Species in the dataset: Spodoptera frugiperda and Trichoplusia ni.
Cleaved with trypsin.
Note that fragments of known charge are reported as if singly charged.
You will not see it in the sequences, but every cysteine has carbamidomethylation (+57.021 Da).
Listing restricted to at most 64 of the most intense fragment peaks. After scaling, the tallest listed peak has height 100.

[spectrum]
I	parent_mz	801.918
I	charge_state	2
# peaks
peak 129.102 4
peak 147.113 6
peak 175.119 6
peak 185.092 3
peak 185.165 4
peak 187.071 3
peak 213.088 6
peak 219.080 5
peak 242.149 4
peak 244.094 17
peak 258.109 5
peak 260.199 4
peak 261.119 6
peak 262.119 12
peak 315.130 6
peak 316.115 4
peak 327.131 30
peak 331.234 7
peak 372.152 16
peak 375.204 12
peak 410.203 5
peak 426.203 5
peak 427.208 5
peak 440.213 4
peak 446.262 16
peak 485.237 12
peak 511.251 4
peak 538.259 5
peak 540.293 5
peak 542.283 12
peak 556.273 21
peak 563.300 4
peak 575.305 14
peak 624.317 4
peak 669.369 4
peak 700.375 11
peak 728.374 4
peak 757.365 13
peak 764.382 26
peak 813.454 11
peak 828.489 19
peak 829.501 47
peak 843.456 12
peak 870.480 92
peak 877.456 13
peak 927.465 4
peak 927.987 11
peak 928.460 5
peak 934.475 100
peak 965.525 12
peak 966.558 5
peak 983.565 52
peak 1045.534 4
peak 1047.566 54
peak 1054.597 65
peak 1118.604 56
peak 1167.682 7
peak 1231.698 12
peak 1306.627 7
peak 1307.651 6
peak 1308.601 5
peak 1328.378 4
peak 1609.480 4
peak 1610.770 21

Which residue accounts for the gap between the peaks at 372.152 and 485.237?
For a gap of 113.085, the match is leucine or isoleucine (L/I), with residue mass 113.084.

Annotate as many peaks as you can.
y1+ +R at 175.119; y4+ +LM(+15.99)Q at 563.300; y6+ +SN at 764.382; y7+ +I at 877.456; y8+ +G at 934.475; y9+ +I at 1047.566; y10+ +A at 1118.604; y11+ +L at 1231.698; b3+ +GGE at 244.094; b4+ +Q at 372.152; b5+ +L at 485.237; b6+ +A at 556.273; b7+ +I at 669.369; y6-CH4SO+ at 700.375; y8-CH4SO+ at 870.480; y9-CH4SO+ at 983.565; y10-CH4SO+ at 1054.597; y11-CH4SO+ at 1167.682; b6-H2O+ at 538.259; internal-AIG at 242.149; internal-GEQ at 315.130

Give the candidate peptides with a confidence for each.
GGEQLAIGISNLM(+15.99)QR [confident]

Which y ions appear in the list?
y1, y4, y6, y7, y8, y9, y10 and y11.

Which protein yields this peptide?
Ribosomal RNA-processing protein 42 (LOC113496362, A0A7E5VSS3, Trichoplusia ni), residues 97 to 111.

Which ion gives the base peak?
At m/z 934.475: y8+, corresponding to the last 8 residues (GISNLMQR), charge 1+.

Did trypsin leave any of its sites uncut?
No missed cleavages.